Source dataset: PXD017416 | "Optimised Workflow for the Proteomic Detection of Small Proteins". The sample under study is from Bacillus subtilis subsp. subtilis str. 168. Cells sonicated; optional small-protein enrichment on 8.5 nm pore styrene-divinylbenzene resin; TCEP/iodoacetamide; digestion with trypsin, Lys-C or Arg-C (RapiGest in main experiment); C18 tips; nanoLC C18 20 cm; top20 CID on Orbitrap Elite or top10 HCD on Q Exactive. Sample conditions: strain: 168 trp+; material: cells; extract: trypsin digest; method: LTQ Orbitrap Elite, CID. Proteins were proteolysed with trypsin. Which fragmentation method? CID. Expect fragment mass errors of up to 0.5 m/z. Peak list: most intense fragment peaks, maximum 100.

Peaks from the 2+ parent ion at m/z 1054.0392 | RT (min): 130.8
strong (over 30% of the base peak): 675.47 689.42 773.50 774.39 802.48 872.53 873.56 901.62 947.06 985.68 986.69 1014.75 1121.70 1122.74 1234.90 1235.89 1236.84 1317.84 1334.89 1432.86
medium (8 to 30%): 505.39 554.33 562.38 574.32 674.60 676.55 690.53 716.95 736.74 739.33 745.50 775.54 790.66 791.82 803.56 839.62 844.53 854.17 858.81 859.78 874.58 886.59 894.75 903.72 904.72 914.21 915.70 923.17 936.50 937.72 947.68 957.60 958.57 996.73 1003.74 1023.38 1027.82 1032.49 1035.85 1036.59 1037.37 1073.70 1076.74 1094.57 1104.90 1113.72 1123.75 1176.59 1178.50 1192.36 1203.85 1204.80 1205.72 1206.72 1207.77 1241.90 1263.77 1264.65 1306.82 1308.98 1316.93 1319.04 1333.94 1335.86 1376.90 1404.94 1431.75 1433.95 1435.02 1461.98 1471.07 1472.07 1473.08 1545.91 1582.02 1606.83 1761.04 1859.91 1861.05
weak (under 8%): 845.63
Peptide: unidentified
Precursor neutral mass: 2106.064 Da